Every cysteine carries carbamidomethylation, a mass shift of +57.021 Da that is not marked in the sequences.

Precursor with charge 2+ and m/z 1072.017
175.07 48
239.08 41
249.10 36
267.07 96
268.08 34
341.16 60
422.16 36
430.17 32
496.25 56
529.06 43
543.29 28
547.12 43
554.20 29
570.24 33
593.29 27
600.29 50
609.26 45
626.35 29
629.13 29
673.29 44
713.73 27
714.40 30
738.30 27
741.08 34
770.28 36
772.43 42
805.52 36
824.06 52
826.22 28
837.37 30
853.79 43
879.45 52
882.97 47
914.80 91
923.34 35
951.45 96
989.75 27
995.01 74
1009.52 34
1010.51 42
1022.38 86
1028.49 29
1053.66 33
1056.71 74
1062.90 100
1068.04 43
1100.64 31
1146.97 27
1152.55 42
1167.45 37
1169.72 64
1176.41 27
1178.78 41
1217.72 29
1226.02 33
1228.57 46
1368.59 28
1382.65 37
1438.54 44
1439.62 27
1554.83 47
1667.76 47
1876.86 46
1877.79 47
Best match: HEPLLDDTTNVAEVFASER (90%)
Mods: none
Theoretical neutral mass: 2142.0229 Da
Matched intensity: 23%
Backbone bonds with an ion: 6 of 18
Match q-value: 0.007
Protein match: glycerophosphodiester phosphodiesterase (Tery_2777, Q110W5)
Protein's organism: Trichodesmium erythraeum
Order taken from the database: H1-E2, P3-D6, D7-T9, N10-A12, E13-V14, F15-E18
Fragment annotation: y1 (175.07), a2 (239.08), b2-H2O (249.10), b2 (267.07), y5 (609.26), y7 (837.37), b9 (1022.38), precursor-H2O²⁺ (1062.90), y13 (1438.54), y13 isotope (1439.62), y17 (1876.86), y17 isotope (1877.79)

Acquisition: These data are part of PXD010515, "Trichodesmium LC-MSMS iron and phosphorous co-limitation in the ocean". Derived from Trichodesmium erythraeum IMS101. Conditions of this sample: strain: IMS101. Cleaved with trypsin. Acquisition instrument: Orbitrap Fusion. Expect fragment mass errors of up to 0.5 m/z.